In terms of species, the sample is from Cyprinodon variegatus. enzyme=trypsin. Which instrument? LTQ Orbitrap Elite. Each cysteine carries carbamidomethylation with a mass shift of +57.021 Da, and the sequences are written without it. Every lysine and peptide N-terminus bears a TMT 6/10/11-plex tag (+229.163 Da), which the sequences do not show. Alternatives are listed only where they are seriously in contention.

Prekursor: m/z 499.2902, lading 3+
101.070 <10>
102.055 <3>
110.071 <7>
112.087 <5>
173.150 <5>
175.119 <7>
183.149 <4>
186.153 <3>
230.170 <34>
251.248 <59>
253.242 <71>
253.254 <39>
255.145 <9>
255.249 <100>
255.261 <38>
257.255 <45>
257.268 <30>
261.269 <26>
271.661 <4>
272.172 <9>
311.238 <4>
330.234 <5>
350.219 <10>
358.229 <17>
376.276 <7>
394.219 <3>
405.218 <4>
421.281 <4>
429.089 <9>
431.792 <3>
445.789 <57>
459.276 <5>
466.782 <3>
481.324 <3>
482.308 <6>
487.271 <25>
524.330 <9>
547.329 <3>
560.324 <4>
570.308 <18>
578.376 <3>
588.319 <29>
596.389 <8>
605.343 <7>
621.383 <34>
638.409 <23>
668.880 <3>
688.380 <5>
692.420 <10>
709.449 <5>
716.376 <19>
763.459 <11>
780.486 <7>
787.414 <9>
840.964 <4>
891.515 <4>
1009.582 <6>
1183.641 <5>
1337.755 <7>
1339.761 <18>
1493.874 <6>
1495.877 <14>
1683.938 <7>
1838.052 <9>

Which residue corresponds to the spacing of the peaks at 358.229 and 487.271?
The gap amounts to 129.042; the matching residue is glutamate (E) at residue mass 129.043.

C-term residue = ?
Residue: arginine (R).

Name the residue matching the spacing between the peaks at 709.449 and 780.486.
The residue matching the gap of 71.037 is alanine (A), residue mass 71.037.

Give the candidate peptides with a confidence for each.
* QETQAAPLRPR (secure, 99%)

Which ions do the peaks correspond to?
101.07  imm Q
102.06  imm E
112.09  imm R-NH3
175.12  y1
230.17  whole tag
255.15  y2-NH3
272.17  y2
330.23  a1
358.23  b1
459.28  a2
487.27  b2
524.33  y4-NH3
560.32  a3
570.31  b3-H2O
588.32  b3
621.38  y5-NH3
638.41  y5
688.38  a4
692.42  y6-NH3
709.45  y6
716.38  b4
763.46  y7-NH3
780.49  y7
787.41  b5
891.52  y8-NH3
1009.58  y9